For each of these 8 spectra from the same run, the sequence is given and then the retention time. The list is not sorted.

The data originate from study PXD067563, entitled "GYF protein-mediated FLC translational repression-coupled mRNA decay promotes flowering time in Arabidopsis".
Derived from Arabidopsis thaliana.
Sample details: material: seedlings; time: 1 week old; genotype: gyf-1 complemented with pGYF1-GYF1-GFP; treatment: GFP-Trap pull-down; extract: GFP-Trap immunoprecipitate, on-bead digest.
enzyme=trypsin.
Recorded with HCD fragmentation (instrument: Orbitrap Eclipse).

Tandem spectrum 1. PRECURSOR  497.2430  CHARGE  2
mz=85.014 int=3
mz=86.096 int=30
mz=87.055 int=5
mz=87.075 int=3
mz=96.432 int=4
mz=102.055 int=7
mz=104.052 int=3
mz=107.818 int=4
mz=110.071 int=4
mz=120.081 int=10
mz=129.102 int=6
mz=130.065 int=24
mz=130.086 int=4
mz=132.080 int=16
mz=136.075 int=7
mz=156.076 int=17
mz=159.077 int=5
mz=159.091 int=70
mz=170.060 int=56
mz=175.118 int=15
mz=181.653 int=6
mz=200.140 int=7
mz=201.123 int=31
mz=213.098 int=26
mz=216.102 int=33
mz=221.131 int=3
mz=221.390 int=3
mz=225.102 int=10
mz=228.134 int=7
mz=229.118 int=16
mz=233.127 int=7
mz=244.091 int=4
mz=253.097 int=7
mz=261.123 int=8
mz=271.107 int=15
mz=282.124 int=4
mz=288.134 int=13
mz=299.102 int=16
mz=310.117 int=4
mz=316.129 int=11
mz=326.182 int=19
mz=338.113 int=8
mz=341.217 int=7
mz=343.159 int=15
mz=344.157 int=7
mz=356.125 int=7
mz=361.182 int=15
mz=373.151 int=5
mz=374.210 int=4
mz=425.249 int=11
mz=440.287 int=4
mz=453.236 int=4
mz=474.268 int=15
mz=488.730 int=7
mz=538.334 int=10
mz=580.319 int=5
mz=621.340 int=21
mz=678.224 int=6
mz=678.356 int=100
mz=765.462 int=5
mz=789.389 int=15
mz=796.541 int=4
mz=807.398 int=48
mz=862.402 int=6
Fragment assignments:
mz,ion
86.096,imm. L/I
102.055,imm. E
120.081,imm. F
159.091,imm. W
175.118,y1
288.134,a2
316.129,b2
344.157,y3-NH3
361.182,y3
373.151,b3
474.268,y4
488.730,precursor-NH3²⁺
621.340,y5
678.356,y6
789.389,y7-H2O
807.398,y7
What it could be:
  WEGFLGER (0.99)
Eluted at 47.2 min

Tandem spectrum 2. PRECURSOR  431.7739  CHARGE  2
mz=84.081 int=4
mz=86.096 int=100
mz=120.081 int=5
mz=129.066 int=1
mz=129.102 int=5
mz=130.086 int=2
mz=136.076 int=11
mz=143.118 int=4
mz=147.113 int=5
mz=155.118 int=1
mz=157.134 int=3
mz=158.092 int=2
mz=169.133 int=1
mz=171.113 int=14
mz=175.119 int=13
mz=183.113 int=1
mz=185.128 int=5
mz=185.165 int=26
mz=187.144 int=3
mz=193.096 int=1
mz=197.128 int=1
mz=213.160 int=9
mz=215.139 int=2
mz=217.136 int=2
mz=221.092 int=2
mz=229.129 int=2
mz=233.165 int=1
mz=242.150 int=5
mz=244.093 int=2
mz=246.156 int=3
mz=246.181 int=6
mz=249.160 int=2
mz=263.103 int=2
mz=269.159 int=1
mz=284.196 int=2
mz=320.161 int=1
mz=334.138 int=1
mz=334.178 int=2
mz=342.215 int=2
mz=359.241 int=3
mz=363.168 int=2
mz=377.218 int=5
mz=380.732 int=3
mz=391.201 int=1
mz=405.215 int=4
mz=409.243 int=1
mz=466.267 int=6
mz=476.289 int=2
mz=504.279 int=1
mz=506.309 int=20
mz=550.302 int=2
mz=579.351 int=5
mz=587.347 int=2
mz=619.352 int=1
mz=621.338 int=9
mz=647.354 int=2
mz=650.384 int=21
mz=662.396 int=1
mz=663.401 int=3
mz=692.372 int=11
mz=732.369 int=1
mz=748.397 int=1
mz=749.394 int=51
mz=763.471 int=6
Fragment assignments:
mz,ion
84.081,imm. K-NH3
86.096,imm. L/I
129.102,y1-H2O
130.086,y1-NH3
136.076,imm. Y
143.118,internal-LG-CO
147.113,y1
157.134,internal-LA-CO
171.113,internal-LG
185.128,internal-LA
185.165,a2
193.096,internal-GY-CO
213.160,b2
221.092,internal-GY
242.150,internal-ALG
246.181,y2
284.196,b3
320.161,internal-GYV
334.178,internal-LGY
405.215,internal-ALGY
409.243,y3
466.267,y4
579.351,y5
650.384,y6
763.471,y7
What it could be:
  VLALGYVK (0.99)
Eluted at 40.6 min

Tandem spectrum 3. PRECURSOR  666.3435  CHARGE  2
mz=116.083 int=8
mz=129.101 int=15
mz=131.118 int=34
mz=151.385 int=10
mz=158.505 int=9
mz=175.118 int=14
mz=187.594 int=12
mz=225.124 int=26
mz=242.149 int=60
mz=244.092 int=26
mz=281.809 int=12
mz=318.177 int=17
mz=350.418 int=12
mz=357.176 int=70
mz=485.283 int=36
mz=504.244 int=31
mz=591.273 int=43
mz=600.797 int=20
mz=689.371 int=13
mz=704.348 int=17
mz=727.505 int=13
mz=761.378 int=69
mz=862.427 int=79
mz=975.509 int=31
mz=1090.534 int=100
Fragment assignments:
mz,ion
129.101,y1-H2O
225.124,b2-NH3
242.149,b2
244.092,internal-QD
318.177,y3
357.176,b3
504.244,y5
591.273,y6
600.797,y12-H2O²⁺
704.348,y7
761.378,y8
862.427,y9
975.509,y10
1090.534,y11
What it could be:
  IQDLTGLSGEGNK (0.99)
Eluted at 33.6 min

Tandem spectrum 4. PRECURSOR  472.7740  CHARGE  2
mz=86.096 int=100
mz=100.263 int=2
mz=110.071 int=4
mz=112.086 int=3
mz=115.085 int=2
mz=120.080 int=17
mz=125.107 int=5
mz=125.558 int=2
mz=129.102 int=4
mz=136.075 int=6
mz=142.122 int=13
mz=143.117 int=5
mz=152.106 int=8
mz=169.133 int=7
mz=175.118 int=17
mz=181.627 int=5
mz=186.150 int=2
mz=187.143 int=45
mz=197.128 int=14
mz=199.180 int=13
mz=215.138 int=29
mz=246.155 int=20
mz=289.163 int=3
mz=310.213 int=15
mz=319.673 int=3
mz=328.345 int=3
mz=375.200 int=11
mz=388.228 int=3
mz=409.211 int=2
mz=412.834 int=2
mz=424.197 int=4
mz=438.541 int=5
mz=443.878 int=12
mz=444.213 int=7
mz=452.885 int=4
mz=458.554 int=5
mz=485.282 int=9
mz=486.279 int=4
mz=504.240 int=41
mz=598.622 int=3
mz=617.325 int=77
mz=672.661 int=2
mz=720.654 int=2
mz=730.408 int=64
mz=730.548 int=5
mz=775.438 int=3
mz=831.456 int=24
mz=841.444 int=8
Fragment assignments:
mz,ion
86.096,imm. L/I
112.086,imm. R-NH3
175.118,y1
187.143,a2
197.128,b2-H2O
215.138,b2
246.155,y2
310.213,b3-H2O
375.200,y3
504.240,y4
617.325,y5
730.408,y6
831.456,y7
What it could be:
  LTIIEEAR (0.99)
Eluted at 34.7 min

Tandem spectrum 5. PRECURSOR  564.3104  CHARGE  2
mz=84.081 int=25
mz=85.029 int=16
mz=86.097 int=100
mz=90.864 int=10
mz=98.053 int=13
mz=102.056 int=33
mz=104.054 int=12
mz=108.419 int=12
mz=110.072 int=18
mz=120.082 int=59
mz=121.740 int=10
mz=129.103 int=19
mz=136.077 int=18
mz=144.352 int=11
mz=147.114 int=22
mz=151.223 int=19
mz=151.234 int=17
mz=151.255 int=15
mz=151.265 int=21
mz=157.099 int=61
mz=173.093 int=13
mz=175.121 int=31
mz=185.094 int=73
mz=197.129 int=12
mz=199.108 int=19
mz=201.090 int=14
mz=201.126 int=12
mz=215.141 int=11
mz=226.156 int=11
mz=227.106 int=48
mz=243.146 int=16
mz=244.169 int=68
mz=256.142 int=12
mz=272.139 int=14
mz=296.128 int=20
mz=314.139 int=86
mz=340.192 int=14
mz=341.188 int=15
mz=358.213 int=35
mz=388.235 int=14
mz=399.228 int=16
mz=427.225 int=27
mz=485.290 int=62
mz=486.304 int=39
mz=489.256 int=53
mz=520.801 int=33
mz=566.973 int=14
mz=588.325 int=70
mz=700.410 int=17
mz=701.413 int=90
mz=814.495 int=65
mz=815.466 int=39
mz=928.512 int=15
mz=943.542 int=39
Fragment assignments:
mz,ion
84.081,imm. K-NH3
86.097,imm. L/I
102.056,imm. E
104.054,imm. M
129.103,y1-H2O
147.114,y1
157.099,a2
185.094,b2
199.108,internal-PE-CO
226.156,y2-H2O
227.106,internal-PE
244.169,y2
296.128,b3-H2O
314.139,b3
340.192,internal-PEL
341.188,y3-NH3
358.213,y3
399.228,a4
427.225,b4
489.256,y4
520.801,y9²⁺
588.325,y5
701.413,y6
814.495,y7
943.542,y8
What it could be:
  SPELLVMNPK (0.99)
Eluted at 43.9 min

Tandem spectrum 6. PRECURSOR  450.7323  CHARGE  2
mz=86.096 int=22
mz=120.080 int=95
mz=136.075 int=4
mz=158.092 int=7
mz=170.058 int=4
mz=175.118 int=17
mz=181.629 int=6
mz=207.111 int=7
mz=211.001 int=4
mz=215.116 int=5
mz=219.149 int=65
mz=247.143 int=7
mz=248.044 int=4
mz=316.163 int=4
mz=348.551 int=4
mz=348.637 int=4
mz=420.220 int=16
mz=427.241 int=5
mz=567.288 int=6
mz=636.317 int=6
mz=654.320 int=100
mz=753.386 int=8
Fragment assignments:
mz,ion
120.080,imm. F
158.092,y1-NH3
175.118,y1
215.116,y2-NH3
219.149,a2
247.143,b2
316.163,b3-H2O
420.220,y4
567.288,y5
654.320,y6
753.386,y7
What it could be:
  FVSFSTGR (0.99)
Eluted at 31.6 min

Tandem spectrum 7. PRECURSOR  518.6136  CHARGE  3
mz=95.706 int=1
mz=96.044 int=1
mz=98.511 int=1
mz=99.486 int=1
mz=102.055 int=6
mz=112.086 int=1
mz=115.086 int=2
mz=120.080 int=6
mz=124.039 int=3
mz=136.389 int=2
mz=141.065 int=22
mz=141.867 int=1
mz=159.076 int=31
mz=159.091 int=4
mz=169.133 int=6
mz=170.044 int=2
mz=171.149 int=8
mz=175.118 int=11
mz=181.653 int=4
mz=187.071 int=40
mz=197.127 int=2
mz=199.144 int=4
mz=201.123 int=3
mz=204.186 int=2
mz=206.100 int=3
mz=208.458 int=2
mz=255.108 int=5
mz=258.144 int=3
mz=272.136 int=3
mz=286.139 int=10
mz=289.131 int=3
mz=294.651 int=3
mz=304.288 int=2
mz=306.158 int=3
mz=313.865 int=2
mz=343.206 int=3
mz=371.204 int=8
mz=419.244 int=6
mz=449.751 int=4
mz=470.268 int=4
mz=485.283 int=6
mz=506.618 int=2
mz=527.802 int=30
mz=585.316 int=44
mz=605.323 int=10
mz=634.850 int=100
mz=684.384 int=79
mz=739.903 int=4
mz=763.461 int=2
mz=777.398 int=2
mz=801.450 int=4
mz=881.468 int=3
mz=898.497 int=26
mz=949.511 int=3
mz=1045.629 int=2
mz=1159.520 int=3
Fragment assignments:
mz,ion
102.055,imm. E
112.086,imm. R-NH3
159.076,a2
159.091,imm. W
169.133,internal-PV-CO
171.149,internal-VV-CO
175.118,y1
187.071,b2
197.127,internal-PV
199.144,internal-VV
258.144,a3
272.136,internal-DR
286.139,b3
289.131,y2-NH3
294.651,y4-NH3²⁺
306.158,y2
371.204,internal-VDR
419.244,y3
449.751,y7²⁺
470.268,internal-VVDR
527.802,y8²⁺
585.316,y9²⁺
605.323,y4
634.850,y10²⁺
684.384,y11²⁺
739.903,y12-H2O²⁺
801.450,y6
881.468,y7-NH3
898.497,y7
949.511,b9
What it could be:
  GEVVDRPPVWLMR (0.99)
Eluted at 53.5 min

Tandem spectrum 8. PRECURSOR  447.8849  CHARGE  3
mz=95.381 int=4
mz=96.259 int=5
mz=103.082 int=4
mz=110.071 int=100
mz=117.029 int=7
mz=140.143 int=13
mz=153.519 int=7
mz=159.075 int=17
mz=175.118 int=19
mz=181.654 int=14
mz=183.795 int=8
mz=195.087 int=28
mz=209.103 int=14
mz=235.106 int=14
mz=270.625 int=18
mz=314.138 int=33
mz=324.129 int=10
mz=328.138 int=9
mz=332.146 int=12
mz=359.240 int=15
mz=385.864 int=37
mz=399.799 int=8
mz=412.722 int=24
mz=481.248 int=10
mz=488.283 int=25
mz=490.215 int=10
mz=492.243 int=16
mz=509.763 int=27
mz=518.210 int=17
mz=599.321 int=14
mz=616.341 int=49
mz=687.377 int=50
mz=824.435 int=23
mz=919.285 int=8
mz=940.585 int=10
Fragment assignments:
mz,ion
110.071,imm. H
159.075,a2
175.118,y1
195.087,internal-HG
209.103,internal-AH
324.129,b3
328.138,b6²⁺
332.146,internal-HGH
359.240,y3
385.864,y10³⁺
412.722,y7²⁺
481.248,y8²⁺
488.283,y4
490.215,a5
509.763,y9²⁺
518.210,b5
616.341,y5
687.377,y6
824.435,y7
What it could be:
  DAHGHHAQEALR (0.99)
Eluted at 4.8 min